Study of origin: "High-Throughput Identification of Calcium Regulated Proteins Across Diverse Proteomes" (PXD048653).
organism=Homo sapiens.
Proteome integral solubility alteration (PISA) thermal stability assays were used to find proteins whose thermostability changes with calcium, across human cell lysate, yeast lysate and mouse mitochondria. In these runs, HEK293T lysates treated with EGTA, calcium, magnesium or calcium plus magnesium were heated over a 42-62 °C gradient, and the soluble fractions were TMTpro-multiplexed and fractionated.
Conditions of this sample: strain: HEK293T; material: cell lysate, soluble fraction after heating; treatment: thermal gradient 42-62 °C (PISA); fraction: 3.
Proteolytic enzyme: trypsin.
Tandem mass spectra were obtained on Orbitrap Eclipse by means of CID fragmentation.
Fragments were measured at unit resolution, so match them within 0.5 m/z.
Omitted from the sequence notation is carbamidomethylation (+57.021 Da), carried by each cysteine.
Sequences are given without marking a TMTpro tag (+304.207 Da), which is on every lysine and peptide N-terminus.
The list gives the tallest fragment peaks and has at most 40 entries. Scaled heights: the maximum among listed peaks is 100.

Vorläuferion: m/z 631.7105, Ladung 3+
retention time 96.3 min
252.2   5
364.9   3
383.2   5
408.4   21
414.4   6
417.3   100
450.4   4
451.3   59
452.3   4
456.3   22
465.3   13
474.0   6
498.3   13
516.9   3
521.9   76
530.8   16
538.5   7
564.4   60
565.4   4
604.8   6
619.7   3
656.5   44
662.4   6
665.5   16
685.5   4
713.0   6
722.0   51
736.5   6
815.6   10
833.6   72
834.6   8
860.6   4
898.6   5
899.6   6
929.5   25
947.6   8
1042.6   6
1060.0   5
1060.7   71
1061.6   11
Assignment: EIDPTSIPTAIK (very high, 99%)
PTMs: only the fixed ones
Mass error: -1.0 ppm
Explained intensity: 82%
Protein: Serine/Arginine-related protein 53 (RSRC1, Q96IZ7)
Taxon: Homo sapiens
Annotation:
  417.3 y5^2
  451.3 y1
  452.3 y1 M+1
  474.0 y6^2
  521.9 b7-H2O^2
  530.8 b7^2
  564.4 y2
  565.4 y2 M+1
  656.5 b10-H2O^2
  662.4 b3
  713.0 b11-H2O^2
  722.0 b11^2
  736.5 y4
  815.6 y5-H2O
  833.6 y5
  834.6 y5 M+1
  860.6 b5
  929.5 b6-H2O
  947.6 b6
  1042.6 b7-H2O
  1060.7 b7
  1061.6 b7 M+1